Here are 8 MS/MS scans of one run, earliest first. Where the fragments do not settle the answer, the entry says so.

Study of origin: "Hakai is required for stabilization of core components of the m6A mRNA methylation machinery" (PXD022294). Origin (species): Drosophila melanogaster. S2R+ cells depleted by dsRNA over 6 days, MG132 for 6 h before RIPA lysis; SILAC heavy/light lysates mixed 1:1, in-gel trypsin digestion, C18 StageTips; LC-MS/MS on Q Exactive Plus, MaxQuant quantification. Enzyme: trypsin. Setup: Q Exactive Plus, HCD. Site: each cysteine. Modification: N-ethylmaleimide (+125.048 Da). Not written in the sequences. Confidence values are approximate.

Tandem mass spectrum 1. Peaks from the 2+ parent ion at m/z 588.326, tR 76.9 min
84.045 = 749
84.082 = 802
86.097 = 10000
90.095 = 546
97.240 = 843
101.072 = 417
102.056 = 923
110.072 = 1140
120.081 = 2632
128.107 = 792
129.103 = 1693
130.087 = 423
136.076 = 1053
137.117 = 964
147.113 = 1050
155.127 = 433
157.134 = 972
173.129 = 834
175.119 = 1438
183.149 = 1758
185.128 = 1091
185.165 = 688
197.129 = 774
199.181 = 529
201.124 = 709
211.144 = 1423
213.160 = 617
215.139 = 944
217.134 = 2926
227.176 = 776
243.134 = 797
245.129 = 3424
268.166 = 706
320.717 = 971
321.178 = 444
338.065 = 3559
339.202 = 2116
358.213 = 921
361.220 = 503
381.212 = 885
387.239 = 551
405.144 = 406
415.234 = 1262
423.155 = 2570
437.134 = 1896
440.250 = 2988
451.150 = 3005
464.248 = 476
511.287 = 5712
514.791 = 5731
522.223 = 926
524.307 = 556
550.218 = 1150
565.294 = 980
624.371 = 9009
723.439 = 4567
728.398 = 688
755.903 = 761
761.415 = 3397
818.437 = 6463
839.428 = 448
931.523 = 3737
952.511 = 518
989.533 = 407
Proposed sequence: no peptide assigned

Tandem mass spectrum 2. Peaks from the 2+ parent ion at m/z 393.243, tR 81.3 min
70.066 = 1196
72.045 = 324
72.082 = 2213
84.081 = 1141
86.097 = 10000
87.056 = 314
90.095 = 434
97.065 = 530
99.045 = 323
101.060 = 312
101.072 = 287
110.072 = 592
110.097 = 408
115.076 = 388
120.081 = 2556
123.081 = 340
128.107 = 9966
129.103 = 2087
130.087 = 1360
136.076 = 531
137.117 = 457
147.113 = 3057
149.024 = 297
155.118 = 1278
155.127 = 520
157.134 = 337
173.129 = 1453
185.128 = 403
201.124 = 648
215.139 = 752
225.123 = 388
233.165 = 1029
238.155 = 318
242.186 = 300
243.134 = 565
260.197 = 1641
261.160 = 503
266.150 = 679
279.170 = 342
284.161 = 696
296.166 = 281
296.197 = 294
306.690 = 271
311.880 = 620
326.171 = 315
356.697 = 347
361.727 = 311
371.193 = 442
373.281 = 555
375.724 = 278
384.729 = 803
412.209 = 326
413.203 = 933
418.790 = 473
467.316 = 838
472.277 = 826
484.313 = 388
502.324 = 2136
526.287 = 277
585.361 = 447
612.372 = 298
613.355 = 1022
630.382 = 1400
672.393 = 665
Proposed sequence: SPVELLK
Chance of being right: 20%
Other possibilities: SPVELIK - 20%
Annotation for the leading candidate:
70.066 = 1196 [Imm-P]
72.045 = 324 [n/a]
72.082 = 2213 [Imm-V]
84.081 = 1141 [Imm-K-NH3]
86.097 = 10000 [Imm-L/I]
87.056 = 314 [n/a]
90.095 = 434 [n/a]
97.065 = 530 [n/a]
99.045 = 323 [n/a]
101.060 = 312 [n/a]
101.072 = 287 [n/a]
110.072 = 592 [n/a]
110.097 = 408 [n/a]
115.076 = 388 [n/a]
120.081 = 2556 [n/a]
123.081 = 340 [n/a]
128.107 = 9966 [n/a]
129.103 = 2087 [y1-H2O]
130.087 = 1360 [y1-NH3]
136.076 = 531 [n/a]
137.117 = 457 [n/a]
147.113 = 3057 [y1]
149.024 = 297 [n/a]
155.118 = 1278 [n/a]
155.127 = 520 [n/a]
157.134 = 337 [n/a]
173.129 = 1453 [n/a]
185.128 = 403 [n/a]
201.124 = 648 [n/a]
215.139 = 752 [n/a]
225.123 = 388 [n/a]
233.165 = 1029 [n/a]
238.155 = 318 [n/a]
242.186 = 300 [y2-H2O]
243.134 = 565 [n/a]
260.197 = 1641 [y2]
261.160 = 503 [n/a]
266.150 = 679 [b3-H2O]
279.170 = 342 [n/a]
284.161 = 696 [b3]
296.166 = 281 [n/a]
296.197 = 294 [n/a]
306.690 = 271 [n/a]
311.880 = 620 [n/a]
326.171 = 315 [int. PVE]
356.697 = 347 [n/a]
361.727 = 311 [n/a]
371.193 = 442 [n/a]
373.281 = 555 [y3]
375.724 = 278 [n/a]
384.729 = 803 [p-NH3++]
412.209 = 326 [n/a]
413.203 = 933 [b4]
418.790 = 473 [n/a]
467.316 = 838 [n/a]
472.277 = 826 [n/a]
484.313 = 388 [y4-H2O]
502.324 = 2136 [y4]
526.287 = 277 [b5]
585.361 = 447 [n/a]
612.372 = 298 [n/a]
613.355 = 1022 [n/a]
630.382 = 1400 [n/a]
672.393 = 665 [n/a]

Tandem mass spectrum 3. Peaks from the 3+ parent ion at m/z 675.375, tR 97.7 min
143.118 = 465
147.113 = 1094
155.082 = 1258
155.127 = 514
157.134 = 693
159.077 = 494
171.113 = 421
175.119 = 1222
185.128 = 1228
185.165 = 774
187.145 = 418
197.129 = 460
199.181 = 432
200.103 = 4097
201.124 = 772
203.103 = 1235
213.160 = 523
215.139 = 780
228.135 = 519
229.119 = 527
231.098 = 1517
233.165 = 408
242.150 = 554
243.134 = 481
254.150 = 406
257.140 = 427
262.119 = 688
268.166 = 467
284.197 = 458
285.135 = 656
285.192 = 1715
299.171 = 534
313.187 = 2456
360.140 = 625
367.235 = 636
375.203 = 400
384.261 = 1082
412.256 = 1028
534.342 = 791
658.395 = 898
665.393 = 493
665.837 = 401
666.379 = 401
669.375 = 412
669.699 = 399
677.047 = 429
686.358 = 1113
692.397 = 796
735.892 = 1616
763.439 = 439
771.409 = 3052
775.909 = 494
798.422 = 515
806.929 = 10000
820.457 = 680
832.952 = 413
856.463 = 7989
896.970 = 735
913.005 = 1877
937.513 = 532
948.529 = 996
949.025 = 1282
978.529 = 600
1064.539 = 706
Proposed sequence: GAALVAAVACREDILNGKK
Chance of being right: 90%
Annotation:
143.118 = 465 [int. VA-CO]
147.113 = 1094 [y1]
155.082 = 1258 [n/a]
155.127 = 514 [n/a]
157.134 = 693 [int. AL-CO]
159.077 = 494 [n/a]
171.113 = 421 [int. VA]
175.119 = 1222 [n/a]
185.128 = 1228 [int. AL]
185.165 = 774 [int. LV-CO]
187.145 = 418 [n/a]
197.129 = 460 [n/a]
199.181 = 432 [n/a]
200.103 = 4097 [b3]
201.124 = 772 [int. DI-CO]
203.103 = 1235 [n/a]
213.160 = 523 [int. LV]
215.139 = 780 [n/a]
228.135 = 519 [int. LN]
229.119 = 527 [int. DI]
231.098 = 1517 [n/a]
233.165 = 408 [n/a]
242.150 = 554 [int. VAA]
243.134 = 481 [n/a]
254.150 = 406 [n/a]
257.140 = 427 [n/a]
262.119 = 688 [n/a]
268.166 = 467 [n/a]
284.197 = 458 [int. ALV]
285.135 = 656 [n/a]
285.192 = 1715 [a4]
299.171 = 534 [n/a]
313.187 = 2456 [b4]
360.140 = 625 [n/a]
367.235 = 636 [n/a]
375.203 = 400 [n/a]
384.261 = 1082 [a5]
412.256 = 1028 [b5]
534.342 = 791 [n/a]
658.395 = 898 [n/a]
665.393 = 493 [n/a]
665.837 = 401 [n/a]
666.379 = 401 [n/a]
669.375 = 412 [n/a]
669.699 = 399 [p-NH3+++]
677.047 = 429 [n/a]
686.358 = 1113 [y11++]
692.397 = 796 [n/a]
735.892 = 1616 [y12++]
763.439 = 439 [n/a]
771.409 = 3052 [y13++]
775.909 = 494 [n/a]
798.422 = 515 [y14-NH3++]
806.929 = 10000 [y14++]
820.457 = 680 [n/a]
832.952 = 413 [n/a]
856.463 = 7989 [y15++]
896.970 = 735 [n/a]
913.005 = 1877 [y16++]
937.513 = 532 [n/a]
948.529 = 996 [y17++]
949.025 = 1282 [y17++ iso1]
978.529 = 600 [n/a]
1064.539 = 706 [n/a]

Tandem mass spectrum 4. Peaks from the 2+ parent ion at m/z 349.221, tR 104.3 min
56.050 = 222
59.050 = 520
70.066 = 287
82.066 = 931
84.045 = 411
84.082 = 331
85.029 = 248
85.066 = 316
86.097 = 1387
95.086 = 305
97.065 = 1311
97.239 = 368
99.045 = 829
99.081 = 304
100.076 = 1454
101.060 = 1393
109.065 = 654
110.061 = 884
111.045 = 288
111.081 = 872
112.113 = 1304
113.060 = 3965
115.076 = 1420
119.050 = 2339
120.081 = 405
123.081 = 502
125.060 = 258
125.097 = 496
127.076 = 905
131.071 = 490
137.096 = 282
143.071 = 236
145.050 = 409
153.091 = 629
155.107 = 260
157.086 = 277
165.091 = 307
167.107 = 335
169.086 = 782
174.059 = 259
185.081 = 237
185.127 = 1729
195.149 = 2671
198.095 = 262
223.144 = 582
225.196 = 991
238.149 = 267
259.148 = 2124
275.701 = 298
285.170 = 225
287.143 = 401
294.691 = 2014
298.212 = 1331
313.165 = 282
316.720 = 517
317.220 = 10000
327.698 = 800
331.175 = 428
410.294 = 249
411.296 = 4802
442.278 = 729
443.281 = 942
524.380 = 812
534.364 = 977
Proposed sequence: unknown

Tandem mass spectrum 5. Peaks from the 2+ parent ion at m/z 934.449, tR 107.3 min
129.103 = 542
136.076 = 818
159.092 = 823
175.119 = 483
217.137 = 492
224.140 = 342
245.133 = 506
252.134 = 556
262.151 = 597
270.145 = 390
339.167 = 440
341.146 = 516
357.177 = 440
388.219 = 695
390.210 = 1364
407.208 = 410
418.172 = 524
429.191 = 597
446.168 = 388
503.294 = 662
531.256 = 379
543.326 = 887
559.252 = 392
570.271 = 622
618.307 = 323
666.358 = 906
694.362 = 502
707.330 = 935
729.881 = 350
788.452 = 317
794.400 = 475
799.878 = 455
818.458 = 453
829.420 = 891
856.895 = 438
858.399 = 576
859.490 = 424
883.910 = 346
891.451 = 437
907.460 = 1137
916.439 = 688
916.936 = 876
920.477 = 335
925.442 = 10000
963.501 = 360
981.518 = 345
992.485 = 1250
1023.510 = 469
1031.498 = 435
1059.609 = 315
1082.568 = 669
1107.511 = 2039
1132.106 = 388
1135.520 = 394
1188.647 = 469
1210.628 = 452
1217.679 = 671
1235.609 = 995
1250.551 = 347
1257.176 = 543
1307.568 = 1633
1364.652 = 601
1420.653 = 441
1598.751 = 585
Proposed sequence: no peptide assigned
Part of the spectrum fits: IMVDAEQTYFQPAISR, 2+, precursor 934.97. Ions: y1 175.119, b2 245.133, y2 262.151, y5 543.326, y7 818.458, y8 981.518, y9 1082.568, y10 1210.628

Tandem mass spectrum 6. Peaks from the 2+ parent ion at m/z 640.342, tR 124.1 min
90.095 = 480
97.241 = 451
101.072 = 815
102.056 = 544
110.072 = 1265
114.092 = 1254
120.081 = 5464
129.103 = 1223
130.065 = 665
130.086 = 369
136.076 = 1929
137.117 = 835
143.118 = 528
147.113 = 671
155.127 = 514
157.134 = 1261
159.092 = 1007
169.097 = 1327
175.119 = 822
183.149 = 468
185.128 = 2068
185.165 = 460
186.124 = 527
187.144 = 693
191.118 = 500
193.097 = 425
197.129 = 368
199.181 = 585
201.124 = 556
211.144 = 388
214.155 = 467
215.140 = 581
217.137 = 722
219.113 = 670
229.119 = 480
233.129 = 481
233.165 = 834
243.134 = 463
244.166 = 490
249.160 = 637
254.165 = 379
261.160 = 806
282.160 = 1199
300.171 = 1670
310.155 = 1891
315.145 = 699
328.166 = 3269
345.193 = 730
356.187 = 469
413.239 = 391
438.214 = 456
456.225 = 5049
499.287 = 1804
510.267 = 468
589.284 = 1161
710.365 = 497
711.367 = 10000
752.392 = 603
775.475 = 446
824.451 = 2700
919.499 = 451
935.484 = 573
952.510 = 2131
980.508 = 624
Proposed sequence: unknown

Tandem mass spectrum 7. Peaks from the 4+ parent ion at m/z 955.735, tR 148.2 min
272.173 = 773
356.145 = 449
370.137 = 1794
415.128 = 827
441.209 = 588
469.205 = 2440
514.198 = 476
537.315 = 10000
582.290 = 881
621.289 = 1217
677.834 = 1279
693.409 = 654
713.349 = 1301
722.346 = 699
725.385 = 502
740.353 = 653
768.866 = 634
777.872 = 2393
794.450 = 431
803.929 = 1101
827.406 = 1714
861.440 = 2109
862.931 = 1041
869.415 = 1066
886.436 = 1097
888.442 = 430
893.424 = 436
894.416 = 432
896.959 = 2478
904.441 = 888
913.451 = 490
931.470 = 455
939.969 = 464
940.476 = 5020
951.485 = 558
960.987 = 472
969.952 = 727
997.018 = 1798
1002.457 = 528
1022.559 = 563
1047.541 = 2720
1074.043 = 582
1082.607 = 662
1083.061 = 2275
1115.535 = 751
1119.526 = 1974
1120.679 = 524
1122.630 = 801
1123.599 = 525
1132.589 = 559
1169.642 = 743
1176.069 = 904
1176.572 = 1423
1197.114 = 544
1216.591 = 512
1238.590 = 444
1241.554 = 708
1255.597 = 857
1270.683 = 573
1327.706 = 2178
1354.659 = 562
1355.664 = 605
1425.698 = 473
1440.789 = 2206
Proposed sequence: unidentified

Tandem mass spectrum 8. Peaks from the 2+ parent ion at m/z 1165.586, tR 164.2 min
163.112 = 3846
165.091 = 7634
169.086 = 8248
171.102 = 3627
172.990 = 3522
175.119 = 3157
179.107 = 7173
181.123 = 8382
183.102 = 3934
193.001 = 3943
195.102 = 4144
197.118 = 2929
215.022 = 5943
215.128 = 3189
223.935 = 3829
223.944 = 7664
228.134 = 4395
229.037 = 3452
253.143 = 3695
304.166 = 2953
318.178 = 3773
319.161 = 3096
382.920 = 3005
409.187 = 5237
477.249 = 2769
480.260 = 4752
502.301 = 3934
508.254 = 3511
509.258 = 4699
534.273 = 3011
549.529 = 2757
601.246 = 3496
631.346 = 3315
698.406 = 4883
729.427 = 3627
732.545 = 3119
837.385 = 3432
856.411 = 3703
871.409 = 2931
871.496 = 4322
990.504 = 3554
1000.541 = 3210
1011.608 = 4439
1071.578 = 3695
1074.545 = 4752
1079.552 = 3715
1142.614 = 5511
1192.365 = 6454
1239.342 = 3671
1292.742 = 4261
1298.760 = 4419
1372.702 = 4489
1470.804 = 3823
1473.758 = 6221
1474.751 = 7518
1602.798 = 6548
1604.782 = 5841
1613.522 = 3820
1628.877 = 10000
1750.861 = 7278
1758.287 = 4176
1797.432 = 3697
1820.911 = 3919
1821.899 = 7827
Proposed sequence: unknown